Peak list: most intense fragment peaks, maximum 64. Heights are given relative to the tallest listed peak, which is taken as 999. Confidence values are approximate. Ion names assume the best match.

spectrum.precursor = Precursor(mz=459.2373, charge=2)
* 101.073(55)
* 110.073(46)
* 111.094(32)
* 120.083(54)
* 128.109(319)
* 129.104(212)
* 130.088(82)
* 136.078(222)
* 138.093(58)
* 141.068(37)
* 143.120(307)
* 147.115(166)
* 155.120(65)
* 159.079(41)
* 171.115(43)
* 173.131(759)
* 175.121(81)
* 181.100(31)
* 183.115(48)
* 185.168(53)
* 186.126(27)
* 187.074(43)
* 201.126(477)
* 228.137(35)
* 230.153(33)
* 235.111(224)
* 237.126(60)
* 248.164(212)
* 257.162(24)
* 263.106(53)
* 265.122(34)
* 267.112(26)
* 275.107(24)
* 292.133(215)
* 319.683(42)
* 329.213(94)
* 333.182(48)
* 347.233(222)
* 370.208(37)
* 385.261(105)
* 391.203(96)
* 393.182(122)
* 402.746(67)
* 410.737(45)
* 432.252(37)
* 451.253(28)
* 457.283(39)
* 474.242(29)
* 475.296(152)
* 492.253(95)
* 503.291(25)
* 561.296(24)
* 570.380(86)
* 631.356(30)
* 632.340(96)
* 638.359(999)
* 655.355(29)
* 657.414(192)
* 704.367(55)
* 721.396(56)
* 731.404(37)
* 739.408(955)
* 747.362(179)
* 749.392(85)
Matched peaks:
143.12  a2
129.10  y1-18
747.36  y7
147.12  y1
632.34  y6
130.09  y1-17
333.18  y3
171.12  b2
432.25  y4
561.30  y5
Proposed peptide: GIDAEVGEK (prob. 90%)
Mods: none; Formula: C38H64N10O16; Theoretical neutral mass: 916.4502 Da; Intensity explained: 14%; Bonds covered: 6 of 8; Observed mass: 916.460 Da; Residues whose order the peaks leave open: G1-I2, G7-E8

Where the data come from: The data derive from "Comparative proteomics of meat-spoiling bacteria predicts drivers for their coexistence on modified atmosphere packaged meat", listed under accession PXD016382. The sample: material: bacterial cells; medium: meat simulation medium; time: exponential growth phase. Protein digestion was performed with trypsin. Tandem mass spectra were obtained on Q Exactive HF-X by means of HCD fragmentation.